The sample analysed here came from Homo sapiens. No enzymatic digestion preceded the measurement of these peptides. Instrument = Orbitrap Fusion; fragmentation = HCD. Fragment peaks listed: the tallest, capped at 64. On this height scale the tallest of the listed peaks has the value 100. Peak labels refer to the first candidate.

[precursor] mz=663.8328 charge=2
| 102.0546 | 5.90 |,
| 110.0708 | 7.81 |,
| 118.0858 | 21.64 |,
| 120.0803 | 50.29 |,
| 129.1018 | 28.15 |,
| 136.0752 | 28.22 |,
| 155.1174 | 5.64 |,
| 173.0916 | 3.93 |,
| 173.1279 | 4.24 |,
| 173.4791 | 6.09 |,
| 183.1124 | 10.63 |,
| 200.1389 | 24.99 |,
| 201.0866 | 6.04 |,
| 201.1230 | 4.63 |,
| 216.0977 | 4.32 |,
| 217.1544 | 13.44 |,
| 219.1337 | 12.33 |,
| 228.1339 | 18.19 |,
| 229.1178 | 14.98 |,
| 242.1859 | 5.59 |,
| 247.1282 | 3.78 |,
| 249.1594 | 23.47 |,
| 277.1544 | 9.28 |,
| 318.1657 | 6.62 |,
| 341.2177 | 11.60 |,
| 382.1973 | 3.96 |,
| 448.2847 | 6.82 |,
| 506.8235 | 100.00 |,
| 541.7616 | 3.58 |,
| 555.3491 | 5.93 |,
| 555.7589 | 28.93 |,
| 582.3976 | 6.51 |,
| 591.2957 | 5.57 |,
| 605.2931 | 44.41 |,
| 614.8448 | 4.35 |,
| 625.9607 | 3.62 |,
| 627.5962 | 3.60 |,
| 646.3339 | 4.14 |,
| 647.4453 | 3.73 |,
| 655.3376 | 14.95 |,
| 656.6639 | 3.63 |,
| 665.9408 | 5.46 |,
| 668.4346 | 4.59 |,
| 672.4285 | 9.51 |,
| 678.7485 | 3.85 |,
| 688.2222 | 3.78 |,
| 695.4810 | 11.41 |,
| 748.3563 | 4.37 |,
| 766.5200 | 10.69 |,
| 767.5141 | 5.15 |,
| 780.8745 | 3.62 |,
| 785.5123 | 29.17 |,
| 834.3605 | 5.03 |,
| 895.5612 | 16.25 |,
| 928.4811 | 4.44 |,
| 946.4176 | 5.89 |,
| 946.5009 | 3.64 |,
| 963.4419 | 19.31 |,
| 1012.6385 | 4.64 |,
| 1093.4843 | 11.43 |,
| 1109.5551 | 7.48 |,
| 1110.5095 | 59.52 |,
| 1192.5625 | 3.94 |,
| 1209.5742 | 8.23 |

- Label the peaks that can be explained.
  y1 +V 118.0858, y2 +V 217.1544, b2 +YI 277.1544, b6 748.3563, b8 +TN 963.4419, b9 +F 1110.5095, b10 +V 1209.5742, b8-17 946.4176, b9-17 1093.4843, a2 249.1594, imm. E 102.0546, imm. F 120.0803, imm. Y 136.0752

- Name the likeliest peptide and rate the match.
  YILDNETNFVV, secure

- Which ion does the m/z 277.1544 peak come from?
  The ion b2 gives the peak at m/z 277.1544; it corresponds to the first 2 residues (YI), charge 1+.

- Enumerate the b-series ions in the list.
  b2, b6, b8, b9 and b10.

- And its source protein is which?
  Putative lipid scramblase CLPTM1 (CLPTM1, O96005), residues 409 to 419.

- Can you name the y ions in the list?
  y1 and y2.